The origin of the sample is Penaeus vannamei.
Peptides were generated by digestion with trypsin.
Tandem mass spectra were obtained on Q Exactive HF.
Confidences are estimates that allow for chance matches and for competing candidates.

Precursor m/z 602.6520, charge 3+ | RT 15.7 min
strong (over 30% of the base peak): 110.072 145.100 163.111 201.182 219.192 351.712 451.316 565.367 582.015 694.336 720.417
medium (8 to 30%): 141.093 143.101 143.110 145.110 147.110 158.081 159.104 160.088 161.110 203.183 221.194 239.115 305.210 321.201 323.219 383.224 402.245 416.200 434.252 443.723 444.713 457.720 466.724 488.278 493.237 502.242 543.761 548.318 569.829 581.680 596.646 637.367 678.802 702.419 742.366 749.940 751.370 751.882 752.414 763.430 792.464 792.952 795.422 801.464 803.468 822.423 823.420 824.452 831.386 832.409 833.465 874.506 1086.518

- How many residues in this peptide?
  10 residues in total.

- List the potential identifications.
  (itraq8)-EMEHTATHNK(itraq8) [99%]

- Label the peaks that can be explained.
  451.316 y1, 565.367 y2, 702.419 y3, 351.712 y3++, 803.468 y4, 874.506 y5, 488.278 y6++, 434.252 b1, 694.336 b3, 831.386 b4, 416.200 b4++, 466.724 b5++, 502.242 b6++, 457.720 b5-H2O++, 493.237 b6-H2O++, 1086.518 b7-H2O, 543.761 b7-H2O++, 596.646 precursor-H2O+++, 110.072 imm H, 305.210 intact tag

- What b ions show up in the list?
  b1, b3, b4, b5 and b6.

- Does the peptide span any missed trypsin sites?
  No, none.